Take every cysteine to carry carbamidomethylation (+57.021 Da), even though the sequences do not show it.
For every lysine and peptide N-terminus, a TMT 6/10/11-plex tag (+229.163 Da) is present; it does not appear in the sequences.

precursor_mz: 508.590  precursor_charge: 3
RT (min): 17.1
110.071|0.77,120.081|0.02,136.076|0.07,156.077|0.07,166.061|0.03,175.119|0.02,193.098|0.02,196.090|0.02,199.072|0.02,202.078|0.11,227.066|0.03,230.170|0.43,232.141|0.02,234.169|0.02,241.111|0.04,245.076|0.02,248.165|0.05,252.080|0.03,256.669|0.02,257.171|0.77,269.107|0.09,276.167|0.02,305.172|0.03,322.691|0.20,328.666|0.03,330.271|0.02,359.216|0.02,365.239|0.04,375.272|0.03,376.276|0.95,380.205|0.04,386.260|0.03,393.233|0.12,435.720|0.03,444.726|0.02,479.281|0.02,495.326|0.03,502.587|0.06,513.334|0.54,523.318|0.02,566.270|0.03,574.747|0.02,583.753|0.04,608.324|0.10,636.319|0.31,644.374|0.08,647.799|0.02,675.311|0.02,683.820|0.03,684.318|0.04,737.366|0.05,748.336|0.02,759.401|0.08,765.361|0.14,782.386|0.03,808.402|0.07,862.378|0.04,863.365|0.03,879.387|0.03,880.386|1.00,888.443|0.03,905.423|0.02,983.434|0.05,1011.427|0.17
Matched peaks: 110.07 is H immonium, 136.08 is Y immonium, 227.07 is int ED-H2O, 230.17 is tag ion, 241.11 is int MH-CO, 245.08 is int ED, 257.17 is y2(2+), 269.11 is int MH, 322.69 is y3(2+), 365.24 is a1, 376.28 is y1, 380.21 is y4(2+), 393.23 is b1, 435.72 is y5-H2O(2+), 444.73 is y5(2+), 479.28 is a2, 495.33 is y2-H2O, 502.59 is p-H2O(3+), 513.33 is y2, 566.27 is y7(2+), 574.75 is b7(2+), 608.32 is a3, 636.32 is b3, 644.37 is y3, 737.37 is a4, 748.34 is b4-NH3, 759.40 is y4, 765.36 is b4, 862.38 is b5-H2O, 863.37 is b5-NH3, 880.39 is b5, 888.44 is y5, 983.43 is a6, 1011.43 is b6
Candidate peptides:
  YNEEDMHK (99%)
Modified residues: only the fixed ones
Cleavages seen: 6 of 7
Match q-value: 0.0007

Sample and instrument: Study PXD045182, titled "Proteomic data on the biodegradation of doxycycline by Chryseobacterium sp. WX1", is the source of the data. Biological source: Chryseobacterium sp. P567. Recorded for this sample: strain: WX1; material: cells; time: 24 h; medium: doxycycline degradation medium. Enzymatic digestion was performed using trypsin. The mass spectrometer used was Orbitrap Exploris 480, with HCD as the fragmentation method.